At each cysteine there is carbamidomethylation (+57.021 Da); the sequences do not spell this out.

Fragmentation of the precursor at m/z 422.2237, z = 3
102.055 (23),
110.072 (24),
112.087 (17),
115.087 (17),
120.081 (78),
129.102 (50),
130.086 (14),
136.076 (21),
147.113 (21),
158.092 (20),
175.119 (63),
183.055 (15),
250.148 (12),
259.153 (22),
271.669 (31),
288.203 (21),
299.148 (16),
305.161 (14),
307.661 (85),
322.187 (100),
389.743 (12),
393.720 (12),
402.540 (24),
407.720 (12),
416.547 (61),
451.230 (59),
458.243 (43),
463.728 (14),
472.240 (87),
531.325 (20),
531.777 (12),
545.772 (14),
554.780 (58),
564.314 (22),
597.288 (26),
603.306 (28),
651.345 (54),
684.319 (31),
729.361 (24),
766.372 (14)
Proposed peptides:
* RWRDSLEFR	99%
Formula: C56H85N19O15
Theoretical neutral mass: 1263.6473 Da
Precursor error: +1.6 ppm
Share of listed intensity explained: 68%
Bonds covered: 7 of 8
Source protein: Alpha-1-antichymotrypsin (SERPINA3, P01011)
Protein positions: 298-306
Peak labels: 175.119 y1, 322.187 y2, 451.230 y3, 564.314 y4, 651.345 y5, 766.372 y6, 554.780 y8^2, 250.148 b3^2, 307.661 b4^2, 407.720 b6^2, 472.240 b7^2, 545.772 b8^2, 158.092 y1-NH3, 305.161 y2-NH3, 597.288 b4-NH3, 299.148 b4-NH3^2, 684.319 b5-NH3, 463.728 b7-NH3^2, 416.547 parent-NH3^3, 102.055 immonium E, 112.087 immonium R-NH3, 120.081 immonium F

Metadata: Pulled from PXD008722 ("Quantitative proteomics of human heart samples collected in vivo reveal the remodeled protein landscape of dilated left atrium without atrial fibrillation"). Organism of origin: Homo sapiens. The digesting enzyme was trypsin. The instrument was Q Exactive, and the fragmentation method was HCD.